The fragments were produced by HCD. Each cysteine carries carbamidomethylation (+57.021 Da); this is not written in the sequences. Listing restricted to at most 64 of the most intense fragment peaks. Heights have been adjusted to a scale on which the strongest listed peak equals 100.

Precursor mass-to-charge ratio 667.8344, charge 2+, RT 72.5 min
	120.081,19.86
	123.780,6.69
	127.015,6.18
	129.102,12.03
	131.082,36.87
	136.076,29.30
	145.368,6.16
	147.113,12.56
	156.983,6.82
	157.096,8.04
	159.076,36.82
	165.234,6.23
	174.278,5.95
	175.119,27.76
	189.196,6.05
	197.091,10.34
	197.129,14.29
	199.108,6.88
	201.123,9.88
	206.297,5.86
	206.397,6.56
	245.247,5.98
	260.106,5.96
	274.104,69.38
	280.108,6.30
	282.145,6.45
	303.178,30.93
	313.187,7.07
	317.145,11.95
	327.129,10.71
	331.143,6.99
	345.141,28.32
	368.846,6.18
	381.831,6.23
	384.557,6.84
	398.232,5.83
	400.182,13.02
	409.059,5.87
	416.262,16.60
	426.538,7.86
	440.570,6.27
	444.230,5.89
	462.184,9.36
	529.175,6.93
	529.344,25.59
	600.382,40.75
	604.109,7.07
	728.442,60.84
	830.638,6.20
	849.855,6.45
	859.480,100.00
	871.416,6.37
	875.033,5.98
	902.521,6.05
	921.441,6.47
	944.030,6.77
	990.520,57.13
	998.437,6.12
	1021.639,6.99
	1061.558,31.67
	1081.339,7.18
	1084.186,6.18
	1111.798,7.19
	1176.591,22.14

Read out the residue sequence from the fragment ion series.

Precursor (2+) at m/z 667.8344: neutral mass 1333.654 Da.

The y series is read from the C-terminus and starts from water plus a proton (19.018):
y1 175.119: +156.101 = R
y 303.178: +128.059 = possibly Q, or A + G
y 416.262: +113.084 = L/I
y 529.344: +113.082 = L/I
y 600.382: +71.038 = A
y 728.442: +128.060 = Q
y 859.480: +131.038 = M
y 990.520: +131.040 = M
y 1061.558: +71.038 = A
y 1176.591: +115.033 = D
From the last y ion to the whole peptide (MH+): 158.07 = possibly A + S, or G + T

Reading from the N-terminal end, the b series starts at a proton (1.007):
b2 159.076: +158.069 = possibly A + S, or G + T
b3 274.104: +115.028 = D
b4 345.141: +71.037 = A

That gives [gap 158.069]DAMMQALL[gap 128.059]R; these steps do not settle the rest. Any L could be I.

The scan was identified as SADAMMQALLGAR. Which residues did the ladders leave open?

158.069: SA, 158.069 by calculation
128.059: GA, 128.059 by calculation
Calculated mass 1333.648 Da; observed 1333.654 Da.

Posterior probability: 0.99
Interpreted peaks: 131.082 -> a2, 159.076 -> b2, 175.119 -> y1, 260.106 -> MQ internal, 274.104 -> b3, 303.178 -> y3, 313.187 -> QAL internal, 317.145 -> a4, 327.129 -> b4-H2O, 331.143 -> MQA internal, 345.141 -> b4, 416.262 -> y4, 444.230 -> MQAL internal, 462.184 -> AMMQ internal, 529.344 -> y5, 600.382 -> y6, 728.442 -> y7, 859.480 -> y8, 990.520 -> y9, 1061.558 -> y10, 1176.591 -> y11